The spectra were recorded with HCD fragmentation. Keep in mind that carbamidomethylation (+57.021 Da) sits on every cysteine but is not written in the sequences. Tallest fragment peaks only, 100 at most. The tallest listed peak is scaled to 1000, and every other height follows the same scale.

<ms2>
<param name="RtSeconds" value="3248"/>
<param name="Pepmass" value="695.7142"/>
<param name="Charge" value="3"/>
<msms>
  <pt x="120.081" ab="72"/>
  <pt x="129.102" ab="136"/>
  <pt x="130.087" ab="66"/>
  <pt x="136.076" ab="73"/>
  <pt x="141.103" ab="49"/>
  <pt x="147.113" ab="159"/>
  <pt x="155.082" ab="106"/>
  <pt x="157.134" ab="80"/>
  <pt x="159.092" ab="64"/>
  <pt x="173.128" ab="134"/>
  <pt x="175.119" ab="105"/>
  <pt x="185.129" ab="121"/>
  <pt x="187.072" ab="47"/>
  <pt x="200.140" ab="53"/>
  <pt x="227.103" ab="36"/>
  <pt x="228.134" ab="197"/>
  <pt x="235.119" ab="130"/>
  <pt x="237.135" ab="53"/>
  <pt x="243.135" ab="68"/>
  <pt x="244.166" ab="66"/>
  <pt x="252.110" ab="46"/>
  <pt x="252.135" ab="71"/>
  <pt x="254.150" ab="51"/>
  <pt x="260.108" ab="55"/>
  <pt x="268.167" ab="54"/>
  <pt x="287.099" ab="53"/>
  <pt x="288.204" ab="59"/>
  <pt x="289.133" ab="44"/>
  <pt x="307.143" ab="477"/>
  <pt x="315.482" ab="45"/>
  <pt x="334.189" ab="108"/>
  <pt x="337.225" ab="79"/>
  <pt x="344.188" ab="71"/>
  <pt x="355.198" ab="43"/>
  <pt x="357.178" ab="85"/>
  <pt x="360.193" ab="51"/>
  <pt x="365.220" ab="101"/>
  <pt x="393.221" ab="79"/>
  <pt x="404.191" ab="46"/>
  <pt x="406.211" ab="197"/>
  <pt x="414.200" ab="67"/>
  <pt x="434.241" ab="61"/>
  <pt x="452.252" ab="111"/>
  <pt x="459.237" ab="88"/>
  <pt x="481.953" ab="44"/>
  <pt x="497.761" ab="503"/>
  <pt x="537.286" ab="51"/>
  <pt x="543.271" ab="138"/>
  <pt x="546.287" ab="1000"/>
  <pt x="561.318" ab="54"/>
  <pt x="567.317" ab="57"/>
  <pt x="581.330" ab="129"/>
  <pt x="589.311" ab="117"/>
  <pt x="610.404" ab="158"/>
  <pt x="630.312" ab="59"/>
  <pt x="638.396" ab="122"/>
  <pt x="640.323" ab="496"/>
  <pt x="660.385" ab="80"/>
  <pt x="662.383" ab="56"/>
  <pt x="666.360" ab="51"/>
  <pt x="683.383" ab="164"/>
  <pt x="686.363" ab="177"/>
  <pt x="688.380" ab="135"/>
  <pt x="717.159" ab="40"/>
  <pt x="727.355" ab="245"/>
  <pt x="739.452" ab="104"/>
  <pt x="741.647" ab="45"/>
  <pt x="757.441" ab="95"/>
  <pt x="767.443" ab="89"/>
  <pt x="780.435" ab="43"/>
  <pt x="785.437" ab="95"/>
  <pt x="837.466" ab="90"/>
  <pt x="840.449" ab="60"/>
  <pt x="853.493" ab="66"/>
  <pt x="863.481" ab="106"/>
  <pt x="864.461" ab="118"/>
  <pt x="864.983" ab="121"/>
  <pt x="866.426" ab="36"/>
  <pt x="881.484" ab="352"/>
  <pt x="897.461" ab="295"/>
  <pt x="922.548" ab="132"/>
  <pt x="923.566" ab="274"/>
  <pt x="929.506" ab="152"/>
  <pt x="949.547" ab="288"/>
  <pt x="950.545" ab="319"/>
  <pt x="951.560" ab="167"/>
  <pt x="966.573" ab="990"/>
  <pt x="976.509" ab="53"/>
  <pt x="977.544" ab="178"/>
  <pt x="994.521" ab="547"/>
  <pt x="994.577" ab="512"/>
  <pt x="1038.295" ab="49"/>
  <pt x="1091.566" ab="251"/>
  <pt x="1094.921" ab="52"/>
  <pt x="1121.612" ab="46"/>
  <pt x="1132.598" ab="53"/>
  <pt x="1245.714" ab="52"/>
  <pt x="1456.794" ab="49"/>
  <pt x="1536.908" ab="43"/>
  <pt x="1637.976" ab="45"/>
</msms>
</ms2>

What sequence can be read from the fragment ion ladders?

The neutral mass calculated from the precursor m/z 695.7142 and charge 3+ is 2084.121 Da.

Reading the y ions from the C-terminus, with water plus a proton (19.018) as the start:
y1 147.113: +128.095 = K
y2 307.143: +160.030 = C(+57.02)
y3 406.211: +99.068 = V
y4 543.271: +137.060 = H
y5 640.323: +97.052 = P
y6 727.355: +87.032 = S
y8 897.461: +170.106 = a gap, perhaps A + V, or G + L/I
y9 994.521: +97.060 = P
y10 1091.566: +97.045 = P
Delta (MH+ - last y): 993.56 = a gap, left open

b ladder (N-terminus first), start = proton (1.007):
b2 228.134: +227.127 = a gap, perhaps A + R, or L/I + N, or Q + V
b3 357.178: +129.044 = E
b4 414.200: +57.022 = G
b6 683.383: +269.183 = a gap, perhaps L/I + R
b7 780.435: +97.052 = P
b8 881.484: +101.049 = T
b9 994.577: +113.093 = L/I

These steps get as far as [227.127 Da]EG[269.183 Da]PTLPP[170.106 Da]SPHVCK, leaving the gaps open. L stands for leucine or isoleucine, which have the same mass.

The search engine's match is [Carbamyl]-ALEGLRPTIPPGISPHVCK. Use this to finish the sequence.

227.127 Da is [Carbamyl]-AL, whose residues add up to 227.127.
269.183 Da is LR, whose residues add up to 269.185.
170.106 Da is GI, whose residues add up to 170.106.
Its calculated mass is 2084.120 Da, and the precursor gives 2084.121.

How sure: confident
Peak identities:
m/z 546.29: y10^2+
m/z 966.57: a9
m/z 994.52: y9
m/z 994.58: b9
m/z 497.76: y9^2+
m/z 640.32: y5
m/z 307.14: y2
m/z 881.48: b8
m/z 897.46: y8
m/z 1091.57: y10
m/z 727.36: y6
m/z 406.21: y3
m/z 228.13: b2
m/z 977.54: b9-17
m/z 683.38: b6
m/z 147.11: y1
m/z 929.51: y17^2+
m/z 543.27: y4
m/z 129.10: y1-18
m/z 235.12: int. PH
m/z 864.98: y16^2+
m/z 864.46: b8-17
m/z 589.31: int. PGISPH
m/z 452.25: int. PPGIS
m/z 334.19: int. PHV
m/z 155.08: int. PG
m/z 863.48: b8-18
m/z 365.22: int. IPPG
m/z 357.18: b3
m/z 252.14: int. PPG
m/z 243.14: int. LE
m/z 414.20: b4
m/z 130.09: y1-17
m/z 853.49: a8
m/z 260.11: int. VC
m/z 268.17: int. PGI
m/z 237.14: int. HV
m/z 976.51: y9-18
m/z 200.14: a2
m/z 666.36: b6-17
m/z 537.29: y10-18^2+
m/z 187.07: int. EG
m/z 289.13: y2-18
m/z 355.20: int. PGIS
m/z 780.44: b7